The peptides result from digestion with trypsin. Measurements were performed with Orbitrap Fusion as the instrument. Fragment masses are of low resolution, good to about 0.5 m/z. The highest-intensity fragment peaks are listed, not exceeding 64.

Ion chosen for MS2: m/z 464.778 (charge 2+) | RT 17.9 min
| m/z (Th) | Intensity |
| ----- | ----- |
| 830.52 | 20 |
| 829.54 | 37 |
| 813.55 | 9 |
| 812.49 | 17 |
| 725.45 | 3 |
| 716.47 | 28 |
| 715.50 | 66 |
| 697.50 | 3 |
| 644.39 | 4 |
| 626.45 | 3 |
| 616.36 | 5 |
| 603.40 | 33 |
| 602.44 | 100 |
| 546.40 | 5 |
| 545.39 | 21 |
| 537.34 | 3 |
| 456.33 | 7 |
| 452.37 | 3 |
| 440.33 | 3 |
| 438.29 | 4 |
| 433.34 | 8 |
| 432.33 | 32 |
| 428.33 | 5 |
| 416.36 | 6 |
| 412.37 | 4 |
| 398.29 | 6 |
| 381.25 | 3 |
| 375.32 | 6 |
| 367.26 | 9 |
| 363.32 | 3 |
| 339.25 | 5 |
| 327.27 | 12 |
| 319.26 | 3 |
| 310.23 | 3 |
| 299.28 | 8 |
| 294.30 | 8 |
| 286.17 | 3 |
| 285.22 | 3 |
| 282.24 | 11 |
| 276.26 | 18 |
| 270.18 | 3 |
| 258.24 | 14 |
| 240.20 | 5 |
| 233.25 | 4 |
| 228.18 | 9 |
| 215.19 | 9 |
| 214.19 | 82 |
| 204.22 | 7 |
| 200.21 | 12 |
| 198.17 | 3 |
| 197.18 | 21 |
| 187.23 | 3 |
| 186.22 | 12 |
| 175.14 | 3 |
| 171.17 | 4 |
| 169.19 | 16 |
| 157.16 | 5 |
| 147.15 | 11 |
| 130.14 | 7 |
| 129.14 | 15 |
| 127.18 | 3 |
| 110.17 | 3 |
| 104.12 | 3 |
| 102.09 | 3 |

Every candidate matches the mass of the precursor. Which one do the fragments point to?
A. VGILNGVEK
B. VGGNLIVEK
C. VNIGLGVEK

C = VNIGLGVEK. Matched b and y ions: 8 for A, 7 for B and 10 for C.

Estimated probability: 0.99
Explained peaks: 129.14 = y1-18; 147.15 = y1; 186.22 = a2; 197.18 = b2-17; 214.19 = b2; 258.24 = y2-18; 276.26 = y2; 299.28 = a3; 310.23 = b3-17; 327.27 = b3; 367.26 = b4-17; 375.32 = y3; 432.33 = y4; 433.34 = y4 isotope; 537.34 = b6-17; 545.39 = y5; 546.40 = y5 isotope; 602.44 = y6; 603.40 = y6 isotope; 697.50 = y7-18; 715.50 = y7; 716.47 = y7 isotope; 812.49 = y8-17; 813.55 = y8-17 isotope; 829.54 = y8; 830.52 = y8 isotope